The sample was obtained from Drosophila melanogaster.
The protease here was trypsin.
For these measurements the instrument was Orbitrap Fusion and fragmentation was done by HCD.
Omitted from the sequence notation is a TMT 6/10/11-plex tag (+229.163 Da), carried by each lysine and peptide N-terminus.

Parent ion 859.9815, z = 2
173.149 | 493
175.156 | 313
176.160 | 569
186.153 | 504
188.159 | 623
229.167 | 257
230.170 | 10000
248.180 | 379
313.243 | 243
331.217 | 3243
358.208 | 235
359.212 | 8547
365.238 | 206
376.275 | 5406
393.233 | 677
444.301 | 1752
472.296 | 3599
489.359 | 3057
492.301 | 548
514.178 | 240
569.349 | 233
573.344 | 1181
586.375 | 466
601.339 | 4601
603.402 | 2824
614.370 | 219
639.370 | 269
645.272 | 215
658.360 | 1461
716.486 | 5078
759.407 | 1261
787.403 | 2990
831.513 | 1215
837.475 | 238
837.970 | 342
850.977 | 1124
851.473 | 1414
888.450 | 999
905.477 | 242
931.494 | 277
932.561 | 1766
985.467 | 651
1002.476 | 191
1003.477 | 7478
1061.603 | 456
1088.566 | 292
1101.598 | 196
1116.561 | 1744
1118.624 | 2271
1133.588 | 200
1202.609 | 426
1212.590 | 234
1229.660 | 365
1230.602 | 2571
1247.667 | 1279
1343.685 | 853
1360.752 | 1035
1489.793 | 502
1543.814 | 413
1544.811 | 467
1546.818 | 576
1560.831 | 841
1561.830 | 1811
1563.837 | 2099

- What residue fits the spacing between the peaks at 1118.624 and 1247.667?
  Observed difference: 129.043. Matching residue: glutamate (E). Residue mass: 129.043.

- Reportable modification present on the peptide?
  Negative.

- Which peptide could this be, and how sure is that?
  EIEGETDLNLK
Conf.: 0.99

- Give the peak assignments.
  y1 376.275
y2 489.359
y3 603.402
y4 716.486
y5 831.513
y6 932.561
y7 1061.603
y8 1118.624
y9 1247.667
y10 1360.752
b1 359.212
b2 472.296
b3 601.339
b4 658.360
b5 787.403
b6 888.450
b7 1003.477
b8 1116.561
b9 1230.602
b10 1343.685
y3-17 586.375
y8-17 1101.598
y9-18 1229.660
b7-18 985.467
b9-18 1212.590
a1 331.217
a2 444.301
a3 573.344
a5 759.407
a8 1088.566
a9 1202.609
precursor-18^2+ 850.977
precursor-17^2+ 851.473
cleaved tag 230.170

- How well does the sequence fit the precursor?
  Calculation gives m/z 859.9825, hence an error of -1.1 ppm.

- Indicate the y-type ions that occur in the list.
  y1, y2, y3, y4, y5, y6, y7, y8, y9 and y10.